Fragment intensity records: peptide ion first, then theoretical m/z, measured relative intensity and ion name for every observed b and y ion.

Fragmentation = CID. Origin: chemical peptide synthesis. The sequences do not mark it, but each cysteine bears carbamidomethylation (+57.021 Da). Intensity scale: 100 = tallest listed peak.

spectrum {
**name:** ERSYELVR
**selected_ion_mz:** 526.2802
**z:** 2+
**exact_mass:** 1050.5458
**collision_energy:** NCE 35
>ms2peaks
175.119		18 [y1],
268.627		2 [b4(2+)],
274.187		5 [y2],
286.151		6 [b2],
373.183		2 [b3],
387.271		31 [y3],
461.759		100 [y7(2+)],
516.314		11 [y4],
536.246		4 [b4],
665.289		22 [b5],
679.377		9 [y5],
766.409		30 [y6],
778.373		18 [b6],
877.441		33 [b7]
}

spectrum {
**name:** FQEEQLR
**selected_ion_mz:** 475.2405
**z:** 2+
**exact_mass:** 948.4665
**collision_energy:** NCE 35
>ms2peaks
175.119		4 [y1],
276.134		49 [b2],
288.203		6 [y2],
401.706		8 [y6(2+)],
405.177		9 [b3],
416.262		8 [y3],
534.219		3 [b4],
545.304		23 [y4],
662.278		2 [b5],
674.347		100 [y5],
775.362		4 [b6],
802.405		3 [y6]
}

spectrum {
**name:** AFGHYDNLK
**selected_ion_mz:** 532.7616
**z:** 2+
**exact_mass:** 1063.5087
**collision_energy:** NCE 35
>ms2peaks
219.113		5 [b2],
260.197		2 [y2],
276.134		2 [b3],
374.240		14 [y3],
395.198		37 [y6(2+)],
413.193		13 [b4],
423.709		100 [y7(2+)],
489.267		12 [y4],
497.243		37 [y8(2+)],
576.257		7 [b5],
652.330		47 [y5],
691.283		17 [b6],
789.389		11 [y6],
805.326		6 [b7],
846.410		48 [y7],
918.410		21 [b8]
}

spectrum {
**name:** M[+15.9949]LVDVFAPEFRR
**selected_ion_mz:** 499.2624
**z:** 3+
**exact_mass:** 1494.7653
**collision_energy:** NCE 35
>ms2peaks
239.648		1 [y3(2+)],
261.127		7 [b2],
352.696		3 [y5(2+)],
360.195		9 [b3],
388.214		3 [y6(2+)],
461.748		18 [y7(2+)],
475.222		2 [b4],
478.288		100 [y3],
511.283		14 [y8(2+)],
568.796		50 [y9(2+)],
574.291		1 [b5],
618.330		88 [y10(2+)],
674.872		10 [y11(2+)]
}

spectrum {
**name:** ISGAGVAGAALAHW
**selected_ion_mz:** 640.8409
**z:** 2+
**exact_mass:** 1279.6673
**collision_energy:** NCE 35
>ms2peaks
205.097		1 [y1],
258.145		2 [b3],
329.182		4 [b4],
342.156		9 [y2],
386.203		3 [b5],
413.193		10 [y3],
485.272		24 [b6],
526.277		18 [y4],
538.796		29 [b13(2+)],
540.783		12 [y12(2+)],
556.309		18 [b7],
584.299		8 [y13(2+)],
597.314		19 [y5],
613.330		4 [b8],
668.352		11 [y6],
684.367		8 [b9],
725.373		72 [y7],
755.405		12 [b10],
796.410		100 [y8],
868.489		8 [b11],
895.478		12 [y9],
939.526		7 [b12],
952.500		29 [y10],
1023.537		3 [y11],
1076.585		6 [b13],
1080.558		10 [y12],
1167.591		3 [y13]
}

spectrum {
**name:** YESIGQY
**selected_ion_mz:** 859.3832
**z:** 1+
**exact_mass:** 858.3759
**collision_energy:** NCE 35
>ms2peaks
293.113		32 [b2],
310.140		10 [y2],
367.161		17 [y3],
380.145		11 [b3],
480.245		26 [y4],
493.229		16 [b4],
550.251		10 [b5],
567.277		80 [y5],
678.309		100 [b6],
696.320		6 [y6]
}

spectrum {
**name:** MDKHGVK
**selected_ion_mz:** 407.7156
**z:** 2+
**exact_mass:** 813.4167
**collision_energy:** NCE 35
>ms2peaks
147.113		25 [y1],
247.075		50 [b2],
285.129		62 [b5(2+)],
303.203		25 [y3],
342.195		25 [y6(2+)],
375.170		62 [b3],
440.262		100 [y4],
512.229		12 [b4],
568.357		69 [y5],
569.250		31 [b5],
668.318		100 [b6],
683.383		62 [y6]
}

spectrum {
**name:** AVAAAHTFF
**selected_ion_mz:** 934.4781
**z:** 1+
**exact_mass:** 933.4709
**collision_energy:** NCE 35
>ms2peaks
313.155		1 [y2],
384.224		3 [b5],
521.283		39 [b6],
551.261		33 [y4],
622.331		100 [b7],
693.336		13 [y6],
764.373		16 [y7],
769.399		96 [b8]
}

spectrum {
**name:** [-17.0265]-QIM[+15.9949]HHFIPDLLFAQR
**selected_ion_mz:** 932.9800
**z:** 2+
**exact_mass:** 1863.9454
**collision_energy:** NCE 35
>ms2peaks
372.159		2 [b3],
374.215		4 [y3],
431.743		1 [y7(2+)],
453.718		1 [b7(2+)],
502.245		1 [b8(2+)],
509.218		8 [b4],
521.283		5 [y4],
536.811		1 [y9(2+)],
559.758		2 [b9(2+)],
616.300		2 [b10(2+)],
634.367		5 [y5],
646.277		19 [b5],
678.875		8 [y11(2+)],
746.376		2 [b12(2+)],
747.451		47 [y6],
781.895		1 [b13(2+)],
793.345		31 [b6],
820.922		6 [y13(2+)],
845.924		3 [b14(2+)],
862.478		5 [y7],
877.464		2 [y14(2+)],
906.429		52 [b7],
959.531		100 [y8],
1072.615		38 [y9],
1118.509		26 [b9],
1219.683		47 [y10],
1231.593		3 [b10],
1344.677		3 [b11],
1356.742		19 [y11],
1491.745		3 [b12],
1493.801		1 [y12],
1562.782		1 [b13],
1690.841		3 [b14]
}